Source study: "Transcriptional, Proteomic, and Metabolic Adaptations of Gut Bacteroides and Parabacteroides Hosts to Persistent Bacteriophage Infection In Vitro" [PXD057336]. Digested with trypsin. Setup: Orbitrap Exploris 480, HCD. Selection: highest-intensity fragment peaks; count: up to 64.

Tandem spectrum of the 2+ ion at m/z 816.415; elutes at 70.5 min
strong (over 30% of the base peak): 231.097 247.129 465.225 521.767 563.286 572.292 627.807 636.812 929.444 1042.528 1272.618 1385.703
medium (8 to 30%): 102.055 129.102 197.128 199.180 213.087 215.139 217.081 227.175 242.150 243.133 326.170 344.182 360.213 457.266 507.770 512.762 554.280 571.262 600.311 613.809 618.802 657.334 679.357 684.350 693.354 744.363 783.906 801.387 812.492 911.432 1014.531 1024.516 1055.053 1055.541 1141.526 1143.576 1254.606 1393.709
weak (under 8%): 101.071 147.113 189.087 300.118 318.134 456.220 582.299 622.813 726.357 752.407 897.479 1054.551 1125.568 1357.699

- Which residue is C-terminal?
  Aspartate, symbol D.

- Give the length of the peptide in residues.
  Residue count: 16.

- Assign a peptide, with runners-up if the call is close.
  * EGGRTVGSGQITEILD (almost certain, 99%)

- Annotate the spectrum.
  - 247.129: y2+
- 360.213: y3+
- 600.311: b6+
- 657.334: b7+
- 744.363: b8+
- 801.387: b9+
- 929.444: b10+
- 465.225: b10++
- 1042.528: b11+
- 521.767: b11++
- 1143.576: b12+
- 572.292: b12++
- 1272.618: b13+
- 636.812: b13++
- 1385.703: b14+
- 693.354: b14++
- 582.299: b6-H2O+
- 726.357: b8-H2O+
- 911.432: b10-H2O+
- 456.220: b10-H2O++
- 1024.516: b11-H2O+
- 512.762: b11-H2O++
- 1125.568: b12-H2O+
- 563.286: b12-H2O++
- 1254.606: b13-H2O+
- 627.807: b13-H2O++
- 684.350: b14-H2O++
- 102.055: a1+
- 1014.531: a11+
- 1357.699: a14+
- 197.128: IT-H2O internal
- 199.180: IL-CO internal
- 213.087: TE-H2O internal
- 215.139: IT internal
- 227.175: IL internal
- 231.097: TE internal
- 242.150: QI internal
- 243.133: EI internal
- 326.170: ITE-H2O internal
- 344.182: ITE internal
- 457.266: ITEI internal
- 101.071: Q immonium

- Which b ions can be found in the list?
  b6, b7, b8, b9, b10, b11, b12, b13 and b14.

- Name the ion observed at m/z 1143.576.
  Peak at m/z 1143.576, assigned b12+: the first 12 residues (EGGRTVGSGQIT), charge 1+.